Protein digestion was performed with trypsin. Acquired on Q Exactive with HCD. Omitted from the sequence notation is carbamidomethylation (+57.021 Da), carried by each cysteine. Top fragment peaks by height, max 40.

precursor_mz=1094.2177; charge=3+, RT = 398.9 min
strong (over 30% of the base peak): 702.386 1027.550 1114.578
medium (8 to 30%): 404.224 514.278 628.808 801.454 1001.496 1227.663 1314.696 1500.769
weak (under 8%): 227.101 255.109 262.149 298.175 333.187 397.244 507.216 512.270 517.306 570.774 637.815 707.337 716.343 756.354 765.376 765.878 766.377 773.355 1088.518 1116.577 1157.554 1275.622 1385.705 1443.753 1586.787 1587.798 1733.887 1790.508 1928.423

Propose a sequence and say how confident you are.
#1 SPLVDNFDLSSVSSVFSGGASLSPEVGQLAASR (confident, 99%)

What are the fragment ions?
- 227.101: int PE
- 262.149: y_2
- 298.175: b_3
- 333.187: y_3
- 397.244: b_4
- 404.224: y_4
- 512.270: b_5
- 514.278: y_10²⁺
- 517.306: y_5
- 702.386: y_7
- 756.354: b_7-NH3
- 801.454: y_8
- 1001.496: b_9
- 1027.550: y_10
- 1088.518: b_10
- 1114.578: y_11
- 1157.554: b_11-H2O
- 1227.663: y_12
- 1314.696: y_13
- 1733.887: y_18

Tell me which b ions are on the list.
b3, b4, b5, b9 and b10.

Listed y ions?
y2, y3, y4, y5, y7, y8, y10, y11, y12, y13 and y18.

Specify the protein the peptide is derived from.
4-coumarate--CoA ligase (TRIADDRAFT_37979, B3S1W0, Trichoplax adhaerens), residues 235 to 267.